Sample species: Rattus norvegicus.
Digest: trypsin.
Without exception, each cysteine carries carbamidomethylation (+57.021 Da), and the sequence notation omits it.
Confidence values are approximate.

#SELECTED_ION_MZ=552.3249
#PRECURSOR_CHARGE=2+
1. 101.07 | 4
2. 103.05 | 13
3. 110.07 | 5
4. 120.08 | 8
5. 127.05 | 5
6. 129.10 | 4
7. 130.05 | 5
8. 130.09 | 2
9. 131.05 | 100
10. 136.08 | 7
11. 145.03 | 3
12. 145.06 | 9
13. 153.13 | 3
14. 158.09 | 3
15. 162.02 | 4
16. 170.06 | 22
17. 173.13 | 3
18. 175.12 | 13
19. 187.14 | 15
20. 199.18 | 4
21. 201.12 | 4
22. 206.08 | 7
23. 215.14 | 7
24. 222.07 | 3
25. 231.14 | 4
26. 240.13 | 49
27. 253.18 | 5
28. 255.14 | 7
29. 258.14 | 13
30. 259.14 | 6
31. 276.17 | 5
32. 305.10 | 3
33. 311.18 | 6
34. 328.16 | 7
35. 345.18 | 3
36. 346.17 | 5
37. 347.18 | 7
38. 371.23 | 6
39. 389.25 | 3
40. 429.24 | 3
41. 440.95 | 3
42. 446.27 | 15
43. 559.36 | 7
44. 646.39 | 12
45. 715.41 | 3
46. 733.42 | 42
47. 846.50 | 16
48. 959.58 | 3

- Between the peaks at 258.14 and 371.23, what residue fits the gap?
  The step is 113.09; leucine or isoleucine (L/I) has residue mass 113.08 and matches it.

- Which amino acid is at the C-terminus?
  Arginine (R).

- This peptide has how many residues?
  10 amino acid residues.

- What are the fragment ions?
  175.12	y1 +R
276.17	y2 +T
389.25	y3 +I
446.27	y4 +G
559.36	y5 +L
646.39	y6 +S
733.42	y7 +S
846.50	y8 +L
959.58	y9 +L
145.06	b1 +[Carbamyl]-T
258.14	b2 +L
371.23	b3 +L
158.09	y1-NH3
259.14	y2-NH3
429.24	y4-NH3
240.13	b2-H2O
173.13	internal LS-CO
187.14	internal IT-CO
201.12	internal LS
215.14	internal IT
345.18	internal SSLG

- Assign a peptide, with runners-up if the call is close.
  - [Carbamyl]-TLLSSLGITR (high)

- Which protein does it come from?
  Alpha-1-antiproteinase (Serpina1, P17475), residues 319 to 328.

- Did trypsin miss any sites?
  No missed sites.